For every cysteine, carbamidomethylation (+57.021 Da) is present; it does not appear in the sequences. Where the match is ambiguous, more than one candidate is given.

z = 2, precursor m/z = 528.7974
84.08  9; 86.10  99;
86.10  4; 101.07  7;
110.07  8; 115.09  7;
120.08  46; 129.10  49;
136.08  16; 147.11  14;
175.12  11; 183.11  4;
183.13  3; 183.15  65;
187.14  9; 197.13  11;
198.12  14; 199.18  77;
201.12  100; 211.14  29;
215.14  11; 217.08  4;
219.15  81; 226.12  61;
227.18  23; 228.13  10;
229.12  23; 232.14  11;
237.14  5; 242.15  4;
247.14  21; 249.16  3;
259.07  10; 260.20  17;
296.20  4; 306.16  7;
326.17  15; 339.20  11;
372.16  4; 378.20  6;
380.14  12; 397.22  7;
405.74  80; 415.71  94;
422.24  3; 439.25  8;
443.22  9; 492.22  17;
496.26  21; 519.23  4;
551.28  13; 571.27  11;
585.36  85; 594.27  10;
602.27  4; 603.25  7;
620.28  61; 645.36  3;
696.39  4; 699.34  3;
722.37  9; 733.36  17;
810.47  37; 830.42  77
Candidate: IIPIQMEGR [very strong]
Molecular formula: C46H81N13O13S | Theoretical neutral mass: 1055.5798 Da | Intensity explained: 34% | Cleavages seen: 6 of 8 | Protein: BAG domain-containing protein (PSYICH_LOCUS7888, A0A9P0GF97) | Species: Psylliodes chrysocephalus | Neutral mass: 1055.580 Da
Annotation:
175.12,y1
232.14,y2
492.22,y4
620.28,y5
733.36,y6
830.42,y7
415.71,y7(2+)
227.18,b2
602.27,y5-H2O
603.25,y5-NH3
199.18,a2
339.20,int(PIQ)
86.10,immonium L/I
101.07,immonium Q

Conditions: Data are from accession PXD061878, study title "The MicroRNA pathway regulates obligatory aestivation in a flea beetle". The sample derives from Psylliodes chrysocephalus. Sample conditions: material: whole body, adult females (pool of 4). The proteins had been digested by trypsin. Fragmentation by HCD; spectra measured on Q Exactive.